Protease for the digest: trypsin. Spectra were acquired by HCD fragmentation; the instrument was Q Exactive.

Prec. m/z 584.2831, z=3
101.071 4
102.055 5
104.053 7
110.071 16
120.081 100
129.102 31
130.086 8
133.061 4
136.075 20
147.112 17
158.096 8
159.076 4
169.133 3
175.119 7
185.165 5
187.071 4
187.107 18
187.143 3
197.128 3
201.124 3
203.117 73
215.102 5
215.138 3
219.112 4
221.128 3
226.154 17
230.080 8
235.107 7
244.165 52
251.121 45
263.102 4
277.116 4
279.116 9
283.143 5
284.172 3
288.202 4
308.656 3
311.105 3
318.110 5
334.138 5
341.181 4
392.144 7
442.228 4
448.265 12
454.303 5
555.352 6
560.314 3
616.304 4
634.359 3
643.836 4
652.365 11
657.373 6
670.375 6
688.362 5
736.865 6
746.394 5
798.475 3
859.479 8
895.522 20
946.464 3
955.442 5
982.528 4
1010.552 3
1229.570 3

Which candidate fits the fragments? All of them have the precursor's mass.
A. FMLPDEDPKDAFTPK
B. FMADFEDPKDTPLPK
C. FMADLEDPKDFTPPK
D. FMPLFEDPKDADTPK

It is B, FMADFEDPKDTPLPK. Matched b and y ions stand at 4 for A, 12 for B, 5 for C and 4 for D.

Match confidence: 99%
Ion assignments: imm(E) (102.055) | imm(M) (104.053) | imm(F) (120.081) | y1-H2O (129.102) | y1-NH3 (130.086) | y1 (147.112) | internal AD-CO (159.076) | internal AD (187.071) | y2-H2O (226.154) | internal DF-CO (235.107) | y2 (244.165) | a2 (251.121) | internal DF (263.102) | internal FE (277.116) | b2 (279.116) | internal MAD (318.110) | internal ADF (334.138) | internal DPK (341.181) | internal DFE (392.144) | internal PKDT (442.228) | y8(2+) (448.265) | y4 (454.303) | y5 (555.352) | y11(2+) (643.836) | y6-H2O (652.365) | y6 (670.375) | y13(2+) (736.865) | y7 (798.475) | y8 (895.522) | y9 (1010.552)